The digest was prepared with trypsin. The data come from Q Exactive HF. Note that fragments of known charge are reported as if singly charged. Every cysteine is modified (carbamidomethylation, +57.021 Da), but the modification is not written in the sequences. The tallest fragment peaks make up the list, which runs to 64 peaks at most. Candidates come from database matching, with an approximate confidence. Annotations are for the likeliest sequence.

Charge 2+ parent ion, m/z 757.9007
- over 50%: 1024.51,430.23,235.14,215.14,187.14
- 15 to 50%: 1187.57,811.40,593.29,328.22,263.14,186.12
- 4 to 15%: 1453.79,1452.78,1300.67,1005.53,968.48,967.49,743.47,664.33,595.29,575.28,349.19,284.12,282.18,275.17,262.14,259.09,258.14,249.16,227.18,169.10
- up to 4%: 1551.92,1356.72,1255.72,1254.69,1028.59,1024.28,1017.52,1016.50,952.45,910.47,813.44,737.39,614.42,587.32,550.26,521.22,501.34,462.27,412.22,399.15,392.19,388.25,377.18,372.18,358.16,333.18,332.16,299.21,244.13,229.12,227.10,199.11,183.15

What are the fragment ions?
262.14 y2 +DK
333.18 y3 +A
430.23 y4 +P
593.29 y5 +Y
664.33 y6 +A
811.40 y7 +F
910.47 y8 +V
967.49 y9 +G
1024.51 y10 +G
1187.57 y11 +Y
1300.67 y12 +L
215.14 b2 +TL
328.22 b3 +L
244.13 y2-H2O
412.22 y4-H2O
575.28 y5-H2O
587.32 b6-H2O
187.14 a2
169.10 internal-PA
227.18 internal-LL
284.12 internal-PAD
332.16 internal-AYP
377.18 internal-YGGV

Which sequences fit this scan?
1. TLLYGGVFAYPADK (99%)

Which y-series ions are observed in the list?
y2, y3, y4, y5, y6, y7, y8, y9, y10, y11 and y12.